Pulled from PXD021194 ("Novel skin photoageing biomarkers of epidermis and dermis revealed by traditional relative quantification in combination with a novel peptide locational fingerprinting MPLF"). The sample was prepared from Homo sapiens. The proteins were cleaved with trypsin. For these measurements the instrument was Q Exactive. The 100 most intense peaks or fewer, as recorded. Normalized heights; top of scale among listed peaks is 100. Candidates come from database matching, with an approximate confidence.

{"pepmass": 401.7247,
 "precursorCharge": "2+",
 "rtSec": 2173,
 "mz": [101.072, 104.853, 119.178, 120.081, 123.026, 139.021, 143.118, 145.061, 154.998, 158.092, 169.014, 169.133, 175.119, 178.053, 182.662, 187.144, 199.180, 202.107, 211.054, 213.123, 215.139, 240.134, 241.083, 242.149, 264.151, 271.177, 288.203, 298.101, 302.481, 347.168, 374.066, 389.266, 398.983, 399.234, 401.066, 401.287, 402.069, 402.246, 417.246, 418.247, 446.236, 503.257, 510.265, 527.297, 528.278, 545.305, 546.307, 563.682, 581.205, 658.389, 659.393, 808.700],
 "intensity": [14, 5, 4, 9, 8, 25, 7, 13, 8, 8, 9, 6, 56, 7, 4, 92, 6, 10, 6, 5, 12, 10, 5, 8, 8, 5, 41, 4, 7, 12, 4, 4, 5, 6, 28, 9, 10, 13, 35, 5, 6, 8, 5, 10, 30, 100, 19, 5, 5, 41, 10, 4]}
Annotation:
- b2, 145.06
- y1-17, 158.09
- y1, 175.12
- b3-18, 240.13
- internal AGI, 242.15
- y5-18(2+), 264.15
- y2-17, 271.18
- y2, 288.20
- y4-17, 399.23
- y5-18, 527.30
- y5-17, 528.28
- y5, 545.31
- y5+i, 546.31
- y6, 658.39
- y6+i, 659.39
Possible identities:
  GSLEAGIR | fairly confident
  SLGQELR | doubtful
More than one peptide fits the precursor and some of the fragments.
Mods: none | Formula: C33H59N11O12 | Error: +0.5 ppm | Share of listed intensity explained: 47% | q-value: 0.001 | Protein's organism: Homo sapiens | Observed mass: 801.435 Da | Order taken from the database: G1-S2, E4-G6